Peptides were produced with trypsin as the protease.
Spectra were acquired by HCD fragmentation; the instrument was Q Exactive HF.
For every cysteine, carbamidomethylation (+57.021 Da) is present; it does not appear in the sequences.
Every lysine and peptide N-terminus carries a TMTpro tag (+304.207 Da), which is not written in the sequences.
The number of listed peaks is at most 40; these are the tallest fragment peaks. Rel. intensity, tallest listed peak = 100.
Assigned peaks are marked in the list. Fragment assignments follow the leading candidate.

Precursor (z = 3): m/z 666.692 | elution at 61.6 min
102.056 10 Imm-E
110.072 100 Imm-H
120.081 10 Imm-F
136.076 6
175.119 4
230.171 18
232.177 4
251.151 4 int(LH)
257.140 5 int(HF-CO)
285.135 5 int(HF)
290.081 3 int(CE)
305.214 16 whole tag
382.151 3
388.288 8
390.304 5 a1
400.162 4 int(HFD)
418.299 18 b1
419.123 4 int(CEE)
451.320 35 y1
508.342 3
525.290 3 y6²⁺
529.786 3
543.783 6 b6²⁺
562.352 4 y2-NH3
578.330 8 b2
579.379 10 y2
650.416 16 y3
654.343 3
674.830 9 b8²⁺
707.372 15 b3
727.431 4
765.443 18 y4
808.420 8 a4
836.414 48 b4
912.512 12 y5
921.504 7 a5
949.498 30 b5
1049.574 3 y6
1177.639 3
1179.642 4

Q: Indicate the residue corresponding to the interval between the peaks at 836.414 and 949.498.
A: A residue mass of 113.084, that of leucine or isoleucine (L/I), matches the observed gap of 113.084.

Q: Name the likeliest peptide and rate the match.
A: LCEELHFDAQK (prob. 99%)